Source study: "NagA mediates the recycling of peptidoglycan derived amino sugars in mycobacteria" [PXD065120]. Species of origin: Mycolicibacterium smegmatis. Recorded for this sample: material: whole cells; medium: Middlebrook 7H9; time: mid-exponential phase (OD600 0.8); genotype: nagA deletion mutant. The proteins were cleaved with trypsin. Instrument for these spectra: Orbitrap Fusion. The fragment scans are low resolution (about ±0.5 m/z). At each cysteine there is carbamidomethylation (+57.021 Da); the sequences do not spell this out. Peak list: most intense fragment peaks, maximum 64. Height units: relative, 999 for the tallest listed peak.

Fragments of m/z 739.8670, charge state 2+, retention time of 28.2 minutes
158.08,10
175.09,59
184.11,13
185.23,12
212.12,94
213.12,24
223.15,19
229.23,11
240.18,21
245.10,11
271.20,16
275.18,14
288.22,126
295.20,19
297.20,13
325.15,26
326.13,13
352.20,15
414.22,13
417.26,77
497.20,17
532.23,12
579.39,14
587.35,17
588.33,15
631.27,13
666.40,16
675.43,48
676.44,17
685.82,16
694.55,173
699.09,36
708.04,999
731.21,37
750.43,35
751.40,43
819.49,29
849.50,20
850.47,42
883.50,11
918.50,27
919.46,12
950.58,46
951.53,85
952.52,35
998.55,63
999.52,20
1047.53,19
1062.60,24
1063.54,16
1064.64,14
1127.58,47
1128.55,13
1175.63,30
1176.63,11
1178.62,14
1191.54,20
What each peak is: {"y1 +R": 175.09, "y2 +L": 288.22, "y3 +E": 417.26, "y7": 819.49, "y8 +V": 918.50, "y10 +QE": 1175.63, "b9": 1062.60, "b10 +E": 1191.54, "b9 isotope": 1063.54, "y10 isotope": 1176.63}
Peptide call: M(ox)RQEVTSVDELR
Confidence: very strong, 99%
Mods: oxidation on M1; Chemical formula: C59H103N19O23S; Calculated mass: 1477.7195 Da; Share of listed intensity explained: 15%; Cleavages seen: 6 of 11; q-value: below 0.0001; Protein match: Phosphohydrolase (MSMEG_1061, A0QRB9); Position in protein: 1-12; Organism: Mycolicibacterium smegmatis; Neutral mass: 1477.719 Da; Order taken from the database: M1-R2, Q3-E4, T6-D9